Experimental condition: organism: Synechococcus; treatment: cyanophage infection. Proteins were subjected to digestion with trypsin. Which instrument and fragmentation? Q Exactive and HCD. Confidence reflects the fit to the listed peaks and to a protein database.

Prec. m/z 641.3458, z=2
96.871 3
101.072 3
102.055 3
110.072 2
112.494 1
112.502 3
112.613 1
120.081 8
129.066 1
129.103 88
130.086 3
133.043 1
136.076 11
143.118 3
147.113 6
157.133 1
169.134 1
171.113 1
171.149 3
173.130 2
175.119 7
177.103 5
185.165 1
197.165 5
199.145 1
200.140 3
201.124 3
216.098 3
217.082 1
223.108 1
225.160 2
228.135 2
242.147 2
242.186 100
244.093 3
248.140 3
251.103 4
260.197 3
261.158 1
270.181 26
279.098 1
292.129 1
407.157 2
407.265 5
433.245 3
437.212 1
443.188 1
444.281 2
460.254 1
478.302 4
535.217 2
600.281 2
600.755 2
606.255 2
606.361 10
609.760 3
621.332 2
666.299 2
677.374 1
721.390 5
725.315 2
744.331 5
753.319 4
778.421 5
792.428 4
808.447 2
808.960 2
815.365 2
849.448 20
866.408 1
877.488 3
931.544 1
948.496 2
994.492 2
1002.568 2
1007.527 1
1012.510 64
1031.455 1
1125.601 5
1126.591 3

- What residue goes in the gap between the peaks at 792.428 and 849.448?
  For a gap of 57.020, the match is glycine (G), with residue mass 57.021.

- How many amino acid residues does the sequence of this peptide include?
  12 residues.

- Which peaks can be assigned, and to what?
  y1 +K = 147.113; y2 +L = 260.197; y3 +F = 407.265; y4 +A = 478.302; y6 +GA = 606.361; y7 +D = 721.390; y8 +A = 792.428; y9 +G = 849.448; y10 +Y = 1012.510; y11 +I = 1125.601; b2 +[Carbamidomethyl]-VI = 270.181; b3 +Y = 433.245; y1-NH3 = 130.086; y10-H2O = 994.492; a1 = 129.103; a2 = 242.186; GA-CO internal = 101.072; GA internal = 129.066; GAD internal = 244.093; FL internal = 261.158; YGA internal = 292.129; YGAD internal = 407.157; immonium F = 120.081; immonium Y = 136.076

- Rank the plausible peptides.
  #1 [Carbamidomethyl]-VIYGADGAAFLK, probability 0.85

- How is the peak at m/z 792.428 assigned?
  At m/z 792.428: y8, corresponding to the last 8 residues (ADGAAFLK), charge 1+.

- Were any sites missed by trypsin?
  Count: 0.